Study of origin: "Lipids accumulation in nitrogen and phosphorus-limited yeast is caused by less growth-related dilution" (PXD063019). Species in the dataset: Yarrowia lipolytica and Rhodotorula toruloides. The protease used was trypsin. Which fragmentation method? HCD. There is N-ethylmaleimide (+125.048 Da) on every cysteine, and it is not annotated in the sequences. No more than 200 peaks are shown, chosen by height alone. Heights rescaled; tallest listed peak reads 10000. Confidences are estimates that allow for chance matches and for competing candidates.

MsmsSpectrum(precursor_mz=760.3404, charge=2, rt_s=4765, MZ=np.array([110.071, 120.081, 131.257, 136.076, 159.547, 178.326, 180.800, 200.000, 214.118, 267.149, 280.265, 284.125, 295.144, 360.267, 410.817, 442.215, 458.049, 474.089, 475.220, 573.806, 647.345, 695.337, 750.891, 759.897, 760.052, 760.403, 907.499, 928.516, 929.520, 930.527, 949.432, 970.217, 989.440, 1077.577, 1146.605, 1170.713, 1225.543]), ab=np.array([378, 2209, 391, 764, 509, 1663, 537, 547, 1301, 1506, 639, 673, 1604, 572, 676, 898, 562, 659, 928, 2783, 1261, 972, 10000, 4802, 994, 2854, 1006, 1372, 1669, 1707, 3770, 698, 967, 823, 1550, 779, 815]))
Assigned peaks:
immonium F	120.081
a2	267.149
b2	295.144
b3	442.215
y9(2+)	475.220
y9	949.432
y11	1225.543
Ranked matches:
* FFFEPAAFDEDGK, 0.90
Mods: none
Monoisotopic mass: 1518.6667 Da
Backbone bonds with an ion: 3 of 12
Order not fixed by the main ion series: P5-K13